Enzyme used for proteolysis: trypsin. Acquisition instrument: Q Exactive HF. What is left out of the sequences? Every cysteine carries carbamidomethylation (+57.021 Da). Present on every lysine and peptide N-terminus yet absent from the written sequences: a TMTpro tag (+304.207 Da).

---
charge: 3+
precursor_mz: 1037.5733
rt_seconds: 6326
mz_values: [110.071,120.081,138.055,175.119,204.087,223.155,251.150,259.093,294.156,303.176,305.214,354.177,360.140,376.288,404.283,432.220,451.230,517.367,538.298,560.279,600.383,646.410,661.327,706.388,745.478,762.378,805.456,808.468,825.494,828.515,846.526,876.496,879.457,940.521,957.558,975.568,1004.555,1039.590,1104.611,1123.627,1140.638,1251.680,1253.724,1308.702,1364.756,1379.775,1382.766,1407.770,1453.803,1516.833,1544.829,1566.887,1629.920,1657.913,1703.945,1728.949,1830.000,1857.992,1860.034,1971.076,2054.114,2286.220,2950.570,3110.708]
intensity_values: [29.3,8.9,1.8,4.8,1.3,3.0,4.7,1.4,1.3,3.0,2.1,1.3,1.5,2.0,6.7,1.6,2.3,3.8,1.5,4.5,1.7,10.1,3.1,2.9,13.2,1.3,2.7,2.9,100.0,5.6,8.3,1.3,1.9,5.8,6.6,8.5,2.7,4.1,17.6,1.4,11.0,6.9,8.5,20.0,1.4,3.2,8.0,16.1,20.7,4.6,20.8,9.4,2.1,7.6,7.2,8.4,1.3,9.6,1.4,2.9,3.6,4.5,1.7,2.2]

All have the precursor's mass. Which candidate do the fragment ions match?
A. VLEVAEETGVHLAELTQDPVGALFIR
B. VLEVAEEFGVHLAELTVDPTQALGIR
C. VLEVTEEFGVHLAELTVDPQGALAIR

VLEVTEEFGVHLAELTVDPQGALAIR (C). In terms of matched b and y ions, the counts are 5 for A, 5 for B and 28 for C.

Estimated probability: 99%
Ion assignments:
* 110.07 = imm. H
* 120.08 = imm. F
* 175.12 = y1
* 223.16 = internal-HL-CO
* 251.15 = internal-HL
* 259.09 = internal-EE
* 294.16 = internal-GVH
* 305.21 = whole tag
* 354.18 = internal-PQGA
* 360.14 = internal-TEE
* 376.29 = a1
* 404.28 = b1
* 451.23 = internal-HLAE
* 517.37 = b2
* 538.30 = internal-PQGALA
* 600.38 = y6
* 646.41 = b3
* 745.48 = b4
* 808.47 = y8-NH3
* 825.49 = y8
* 828.52 = b5-H2O
* 846.53 = b5
* 940.52 = y9
* 957.56 = b6-H2O
* 975.57 = b6
* 1039.59 = y10
* 1104.61 = b7
* 1140.64 = y11
* 1251.68 = b8
* 1253.72 = y12
* 1308.70 = b9
* 1364.76 = y13-H2O
* 1379.78 = a10
* 1382.77 = y13
* 1407.77 = b10
* 1453.80 = y14
* 1516.83 = a11
* 1544.83 = b11
* 1566.89 = y15
* 1629.92 = a12
* 1657.91 = b12
* 1703.95 = y16
* 1728.95 = b13
* 1830.00 = a14
* 1857.99 = b14
* 1860.03 = y18
* 1971.08 = b15
* 2054.11 = b16-H2O
* 2286.22 = b18
* 3110.71 = parent